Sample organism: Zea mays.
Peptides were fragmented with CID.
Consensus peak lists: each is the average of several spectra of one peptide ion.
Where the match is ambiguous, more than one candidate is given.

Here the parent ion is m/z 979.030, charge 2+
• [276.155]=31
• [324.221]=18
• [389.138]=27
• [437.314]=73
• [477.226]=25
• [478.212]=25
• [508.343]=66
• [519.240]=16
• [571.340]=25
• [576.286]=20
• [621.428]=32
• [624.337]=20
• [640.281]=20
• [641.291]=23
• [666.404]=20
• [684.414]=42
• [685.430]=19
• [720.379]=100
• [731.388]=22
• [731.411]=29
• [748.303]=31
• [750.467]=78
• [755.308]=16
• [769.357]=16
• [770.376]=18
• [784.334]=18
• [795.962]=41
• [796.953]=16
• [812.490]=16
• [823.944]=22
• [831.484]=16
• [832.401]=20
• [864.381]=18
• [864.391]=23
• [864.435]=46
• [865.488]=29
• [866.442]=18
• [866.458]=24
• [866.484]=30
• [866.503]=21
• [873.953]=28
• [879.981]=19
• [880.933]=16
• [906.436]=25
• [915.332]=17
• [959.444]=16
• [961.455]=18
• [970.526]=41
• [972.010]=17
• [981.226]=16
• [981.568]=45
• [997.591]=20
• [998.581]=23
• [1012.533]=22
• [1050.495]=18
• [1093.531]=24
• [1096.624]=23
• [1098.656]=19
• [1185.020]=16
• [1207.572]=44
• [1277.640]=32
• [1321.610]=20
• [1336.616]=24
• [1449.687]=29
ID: PILLALEDIDGSPSFLEK, probability 0.99
Modified residues: none
Molecular formula: C90H145N19O29
Calculated monoisotopic mass: 1956.0456 Da
Residues whose order the peaks leave open: P1-I2, I9-D10, G11-S12, P13-L16, E17-K18
Fragment ions:
• [276.155]=31 y2
• [324.221]=18 b3
• [389.138]=27 ?
• [437.314]=73 b4
• [477.226]=25 SFLE internal
• [478.212]=25 ?
• [508.343]=66 b5
• [519.240]=16 ?
• [571.340]=25 ?
• [576.286]=20 ?
• [621.428]=32 b6
• [624.337]=20 ?
• [640.281]=20 ?
• [641.291]=23 ?
• [666.404]=20 ?
• [684.414]=42 ?
• [685.430]=19 ?
• [720.379]=100 y6
• [731.388]=22 ?
• [731.411]=29 ?
• [748.303]=31 ?
• [750.467]=78 b7
• [755.308]=16 ?
• [769.357]=16 ?
• [770.376]=18 ?
• [784.334]=18 ?
• [795.962]=41 ?
• [796.953]=16 ?
• [812.490]=16 ?
• [823.944]=22 ?
• [831.484]=16 ?
• [832.401]=20 ?
• [864.381]=18 ?
• [864.391]=23 ?
• [864.435]=46 y8
• [865.488]=29 b8
• [866.442]=18 ?
• [866.458]=24 ?
• [866.484]=30 b8 M+1
• [866.503]=21 ?
• [873.953]=28 y16²⁺
• [879.981]=19 ?
• [880.933]=16 ?
• [906.436]=25 ?
• [915.332]=17 ?
• [959.444]=16 ?
• [961.455]=18 y9-H2O
• [970.526]=41 prec-NH3²⁺
• [972.010]=17 ?
• [981.226]=16 ?
• [981.568]=45 ?
• [997.591]=20 ?
• [998.581]=23 ?
• [1012.533]=22 ?
• [1050.495]=18 ?
• [1093.531]=24 ?
• [1096.624]=23 ?
• [1098.656]=19 ?
• [1185.020]=16 ?
• [1207.572]=44 y11
• [1277.640]=32 ?
• [1321.610]=20 ?
• [1336.616]=24 y12
• [1449.687]=29 y13